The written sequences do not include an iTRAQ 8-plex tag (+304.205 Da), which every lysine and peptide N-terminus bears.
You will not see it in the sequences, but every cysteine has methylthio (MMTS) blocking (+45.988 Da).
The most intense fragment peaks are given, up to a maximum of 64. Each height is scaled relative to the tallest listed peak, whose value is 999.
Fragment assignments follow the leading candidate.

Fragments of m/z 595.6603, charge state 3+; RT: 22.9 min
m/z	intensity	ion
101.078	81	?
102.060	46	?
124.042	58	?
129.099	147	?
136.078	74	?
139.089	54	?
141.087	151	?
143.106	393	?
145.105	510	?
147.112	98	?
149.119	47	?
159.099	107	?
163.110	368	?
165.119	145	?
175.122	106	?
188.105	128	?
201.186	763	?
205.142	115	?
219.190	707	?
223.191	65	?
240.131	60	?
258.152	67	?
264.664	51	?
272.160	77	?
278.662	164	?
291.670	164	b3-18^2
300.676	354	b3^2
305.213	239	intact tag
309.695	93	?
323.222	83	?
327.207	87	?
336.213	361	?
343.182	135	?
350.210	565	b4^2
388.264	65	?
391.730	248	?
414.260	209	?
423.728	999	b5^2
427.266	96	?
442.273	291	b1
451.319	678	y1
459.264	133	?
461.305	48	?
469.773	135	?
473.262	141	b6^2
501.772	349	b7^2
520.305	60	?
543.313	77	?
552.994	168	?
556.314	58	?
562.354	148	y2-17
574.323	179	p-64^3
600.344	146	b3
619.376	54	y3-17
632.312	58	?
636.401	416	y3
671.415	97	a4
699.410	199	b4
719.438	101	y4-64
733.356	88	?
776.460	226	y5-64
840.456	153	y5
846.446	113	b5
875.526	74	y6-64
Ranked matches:
1. HTGVM(ox)VGM(ox)GQK - 99%
Modified residues: oxidation on M5 and oxidation on M8; Molecular formula: C61[13C]14H129N21[15N]2O22S2; Precursor error: +3.2 ppm; Intensity explained: 46%; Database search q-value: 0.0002; Order not shown by the fragments: T2-G3, G9-Q10

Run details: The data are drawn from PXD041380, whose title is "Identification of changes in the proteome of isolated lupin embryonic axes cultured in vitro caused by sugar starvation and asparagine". The study's record names Lupinus albus and Lupinus mutabilis. The study asks how sugar starvation and asparagine feeding change the proteome of lupin embryonic axes, with a focus on lipid breakdown, peroxisomes and autophagy. Embryonic axes of white lupin and Andean lupin were isolated from imbibed seeds and cultured for 96 h in the dark on Heller medium with or without 60 mM sucrose, each with or without 35 mM asparagine. Proteins were compared by multiplexed iTRAQ labelling in three independent experiments. Experimental condition: material: embryonic axes; time: 96 h in vitro culture; medium: Heller medium. Proteolysis was carried out with trypsin. Instrument for these spectra: Q Exactive.